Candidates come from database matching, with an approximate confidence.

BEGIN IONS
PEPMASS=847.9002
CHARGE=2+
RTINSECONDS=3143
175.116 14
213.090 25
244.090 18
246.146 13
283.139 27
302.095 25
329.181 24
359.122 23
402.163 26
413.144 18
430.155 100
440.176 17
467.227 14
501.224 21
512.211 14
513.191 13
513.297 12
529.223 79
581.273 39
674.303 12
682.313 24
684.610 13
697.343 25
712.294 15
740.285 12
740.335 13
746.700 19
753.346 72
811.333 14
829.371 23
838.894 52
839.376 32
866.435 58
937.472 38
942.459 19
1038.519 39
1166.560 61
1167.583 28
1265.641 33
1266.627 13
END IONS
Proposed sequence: DADGAVQTALATNYER
Reliability: 0.99
Modifications: none; Monoisotopic mass: 1693.7907 Da; Bond coverage: 12 of 15; Observed mass: 1693.786 Da
Peak labels:
| m/z | ion |
|---|---|
| 175.116 | y1 |
| 244.090 | int ADG |
| 302.095 | b3 |
| 329.181 | int VQT |
| 359.122 | b4 |
| 402.163 | a5 |
| 430.155 | b5 |
| 467.227 | y3 |
| 529.223 | b6 |
| 581.273 | y4 |
| 682.313 | y5 |
| 740.335 | b8-H2O |
| 753.346 | y6 |
| 829.371 | b9 |
| 838.894 | prec-H2O^2 |
| 839.376 | prec-NH3^2 |
| 866.435 | y7 |
| 937.472 | y8 |
| 942.459 | b10 |
| 1038.519 | y9 |
| 1166.560 | y10 |
| 1265.641 | y11 |

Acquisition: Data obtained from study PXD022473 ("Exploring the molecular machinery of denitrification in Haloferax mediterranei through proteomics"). The sample was sourced from Haloferax mediterranei ATCC 33500. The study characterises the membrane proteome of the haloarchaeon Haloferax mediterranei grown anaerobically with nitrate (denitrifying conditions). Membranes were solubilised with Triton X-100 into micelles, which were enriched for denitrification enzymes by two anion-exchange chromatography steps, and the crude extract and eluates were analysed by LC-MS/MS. Sample details: strain: R-4 (ATCC 33500); material: membrane fraction (detergent micelles); genotype: wild type; treatment: anaerobic with 50 mM nitrate (denitrifying); time: 6 days anaerobic incubation; medium: 20% salt water with 0.5% yeast extract; extract: Triton X-100 solubilised membrane proteins; method: reversed-phase peptide LC, positive ESI QTOF, Auto MS/MS. For digestion, trypsin was used. The peptide ions were fragmented by CID.